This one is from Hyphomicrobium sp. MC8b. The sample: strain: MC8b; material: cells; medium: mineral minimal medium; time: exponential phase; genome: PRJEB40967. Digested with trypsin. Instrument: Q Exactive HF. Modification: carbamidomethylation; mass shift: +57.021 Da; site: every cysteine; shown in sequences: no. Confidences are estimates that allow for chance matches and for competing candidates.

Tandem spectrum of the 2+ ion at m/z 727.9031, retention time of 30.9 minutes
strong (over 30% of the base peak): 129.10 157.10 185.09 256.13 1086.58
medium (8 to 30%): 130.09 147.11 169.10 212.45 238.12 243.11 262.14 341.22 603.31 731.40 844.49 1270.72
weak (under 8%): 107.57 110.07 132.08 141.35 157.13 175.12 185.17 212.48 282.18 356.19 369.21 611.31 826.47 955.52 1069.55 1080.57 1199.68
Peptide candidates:
1. SPAINQLKNNIDK (prob. 99%)
Calculated monoisotopic mass: 1453.7889 Da | Explained intensity: 90% | Bonds covered: 9 of 12 | Measured neutral mass: 1453.792 Da
Labelled peaks: 129.10 (y1-H2O); 130.09 (y1-NH3); 147.11 (y1); 157.10 (a2); 169.10 (PA internal); 185.09 (b2); 238.12 (b3-H2O); 243.11 (NQ internal); 256.13 (b3); 262.14 (y2); 282.18 (PAI internal); 341.22 (a4); 356.19 (INQ internal); 369.21 (b4); 603.31 (y5); 611.31 (b6); 731.40 (y6); 826.47 (y7-H2O); 844.49 (y7); 955.52 (y8-NH3); 1069.55 (y9-NH3); 1080.57 (b10); 1086.58 (y9); 1199.68 (y10); 1270.72 (y11)